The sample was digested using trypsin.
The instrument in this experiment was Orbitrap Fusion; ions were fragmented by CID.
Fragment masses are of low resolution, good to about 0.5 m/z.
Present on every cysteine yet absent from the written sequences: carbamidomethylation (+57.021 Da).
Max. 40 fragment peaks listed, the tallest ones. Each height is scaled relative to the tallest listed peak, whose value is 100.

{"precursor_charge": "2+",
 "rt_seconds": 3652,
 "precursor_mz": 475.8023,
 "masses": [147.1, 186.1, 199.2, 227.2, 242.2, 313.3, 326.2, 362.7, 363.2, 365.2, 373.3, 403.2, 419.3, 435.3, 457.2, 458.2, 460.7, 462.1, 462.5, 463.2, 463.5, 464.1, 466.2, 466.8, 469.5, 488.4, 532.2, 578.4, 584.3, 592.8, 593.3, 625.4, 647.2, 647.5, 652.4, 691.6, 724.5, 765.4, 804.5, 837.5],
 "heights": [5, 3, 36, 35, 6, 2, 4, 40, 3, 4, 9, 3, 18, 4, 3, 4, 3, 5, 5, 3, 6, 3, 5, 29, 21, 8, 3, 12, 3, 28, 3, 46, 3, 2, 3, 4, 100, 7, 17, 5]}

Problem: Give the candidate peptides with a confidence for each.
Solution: LLVHDLIK
Estimated confidence: 99%

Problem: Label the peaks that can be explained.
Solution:
y1 147.1
y3 373.3
y4 488.4
y5 625.4
y5++ 313.3
y6 724.5
y6++ 362.7
y7 837.5
y7++ 419.3
b2 227.2
b3 326.2
b4 463.5
b5 578.4
b6 691.6
b7 804.5
y2-H2O 242.2
a2 199.2
prec-H2O++ 466.8

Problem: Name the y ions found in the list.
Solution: y1, y3, y4, y5, y6 and y7.

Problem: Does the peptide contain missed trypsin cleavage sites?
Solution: Missed cleavages: none.

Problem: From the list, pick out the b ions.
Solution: b2, b3, b4, b5, b6 and b7.